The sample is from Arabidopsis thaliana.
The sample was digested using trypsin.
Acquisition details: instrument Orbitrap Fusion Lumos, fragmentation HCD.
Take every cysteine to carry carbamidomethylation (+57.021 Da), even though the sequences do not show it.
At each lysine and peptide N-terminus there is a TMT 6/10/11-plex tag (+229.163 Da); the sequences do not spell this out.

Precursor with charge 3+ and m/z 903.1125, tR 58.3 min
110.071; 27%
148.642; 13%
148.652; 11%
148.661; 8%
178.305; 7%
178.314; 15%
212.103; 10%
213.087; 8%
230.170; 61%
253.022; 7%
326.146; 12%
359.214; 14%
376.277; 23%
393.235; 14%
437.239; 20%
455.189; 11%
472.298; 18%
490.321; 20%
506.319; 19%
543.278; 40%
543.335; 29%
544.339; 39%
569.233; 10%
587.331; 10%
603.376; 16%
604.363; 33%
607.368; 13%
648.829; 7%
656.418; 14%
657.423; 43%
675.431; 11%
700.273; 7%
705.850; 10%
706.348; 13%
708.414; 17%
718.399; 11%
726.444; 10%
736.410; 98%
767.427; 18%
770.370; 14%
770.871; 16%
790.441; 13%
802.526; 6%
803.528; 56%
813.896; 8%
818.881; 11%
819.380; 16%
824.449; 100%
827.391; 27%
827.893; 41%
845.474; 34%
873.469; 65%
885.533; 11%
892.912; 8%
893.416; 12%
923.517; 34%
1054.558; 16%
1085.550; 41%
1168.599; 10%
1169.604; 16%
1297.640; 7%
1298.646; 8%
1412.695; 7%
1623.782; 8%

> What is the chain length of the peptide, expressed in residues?
Residues: 19.

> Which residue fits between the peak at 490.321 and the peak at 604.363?
Between the peaks lies a gap of 114.042, matching asparagine (N), for which the residue mass is 114.043.

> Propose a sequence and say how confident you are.
1. YLTEHPDPNNENMVGYNNK - 0.99

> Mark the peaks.
376.28 -> y1, 490.32 -> y2, 604.36 -> y3, 767.43 -> y4, 824.45 -> y5, 923.52 -> y6, 1054.56 -> y7, 1168.60 -> y8, 1297.64 -> y9, 706.35 -> y10 2+, 393.24 -> b1, 506.32 -> b2, 607.37 -> b3, 736.41 -> b4, 873.47 -> b5, 437.24 -> b5 2+, 1085.55 -> b7, 543.28 -> b7 2+, 648.83 -> b9 2+, 705.85 -> b10 2+, 770.37 -> b11 2+, 827.39 -> b12 2+, 892.91 -> b13 2+, 587.33 -> y3-NH3, 718.40 -> b4-H2O, 818.88 -> b12-NH3 2+, 708.41 -> a4, 845.47 -> a5, 212.10 -> int. PN, 213.09 -> int. PD, 326.15 -> int. PNN, 455.19 -> int. PNNE, 569.23 -> int. PNNEN, 700.27 -> int. PNNENM, 110.07 -> immonium H, 230.17 -> tag ion, 770.87 -> b11 2+ iso1, 819.38 -> b12-NH3 2+ iso1, 827.89 -> b12 2+ iso1, 893.42 -> b13 2+ iso1, 1298.65 -> y9 iso1

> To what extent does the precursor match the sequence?
Theoretical m/z 903.1111; mass error +1.6 ppm.